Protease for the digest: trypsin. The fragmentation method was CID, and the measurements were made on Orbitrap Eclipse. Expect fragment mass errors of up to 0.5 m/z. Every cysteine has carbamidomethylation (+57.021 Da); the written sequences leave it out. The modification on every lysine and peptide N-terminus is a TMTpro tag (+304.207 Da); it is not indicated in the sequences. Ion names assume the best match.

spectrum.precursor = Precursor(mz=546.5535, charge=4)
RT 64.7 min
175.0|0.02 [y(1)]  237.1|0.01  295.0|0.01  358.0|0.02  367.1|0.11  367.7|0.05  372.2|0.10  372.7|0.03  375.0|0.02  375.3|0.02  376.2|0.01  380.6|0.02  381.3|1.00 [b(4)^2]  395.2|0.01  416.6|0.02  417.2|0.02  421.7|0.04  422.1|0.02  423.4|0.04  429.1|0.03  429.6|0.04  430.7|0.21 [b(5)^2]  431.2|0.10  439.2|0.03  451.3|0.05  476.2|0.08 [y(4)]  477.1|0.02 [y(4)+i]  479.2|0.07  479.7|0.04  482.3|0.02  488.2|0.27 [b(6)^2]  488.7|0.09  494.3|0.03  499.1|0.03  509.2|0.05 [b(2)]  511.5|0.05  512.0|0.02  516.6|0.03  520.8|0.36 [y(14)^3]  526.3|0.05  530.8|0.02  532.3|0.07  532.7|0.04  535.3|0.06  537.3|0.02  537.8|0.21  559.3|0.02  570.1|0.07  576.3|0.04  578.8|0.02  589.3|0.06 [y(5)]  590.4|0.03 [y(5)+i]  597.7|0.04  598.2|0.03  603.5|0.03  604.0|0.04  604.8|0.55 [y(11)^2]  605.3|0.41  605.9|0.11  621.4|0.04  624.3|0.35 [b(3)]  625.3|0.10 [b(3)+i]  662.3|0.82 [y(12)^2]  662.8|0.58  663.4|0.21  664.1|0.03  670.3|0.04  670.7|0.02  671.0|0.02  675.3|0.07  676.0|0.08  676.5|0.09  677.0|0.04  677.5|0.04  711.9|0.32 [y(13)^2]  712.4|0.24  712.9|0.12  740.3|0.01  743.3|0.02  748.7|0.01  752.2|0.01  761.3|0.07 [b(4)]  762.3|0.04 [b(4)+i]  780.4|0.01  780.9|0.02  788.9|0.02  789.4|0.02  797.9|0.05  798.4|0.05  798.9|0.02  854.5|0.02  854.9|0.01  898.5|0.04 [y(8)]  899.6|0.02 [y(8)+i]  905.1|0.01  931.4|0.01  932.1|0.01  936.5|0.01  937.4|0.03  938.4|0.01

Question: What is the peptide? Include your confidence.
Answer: GFDHVDGPRPLVLTAER
Certainty: 0.99
Other candidates: n/a

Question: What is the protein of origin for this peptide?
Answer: Probable helicase HelY (KY5_1432c, A0A291Q3V7), residues 609 to 625.

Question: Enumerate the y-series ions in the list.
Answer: y1, y4, y5, y8, y11, y12, y13 and y14.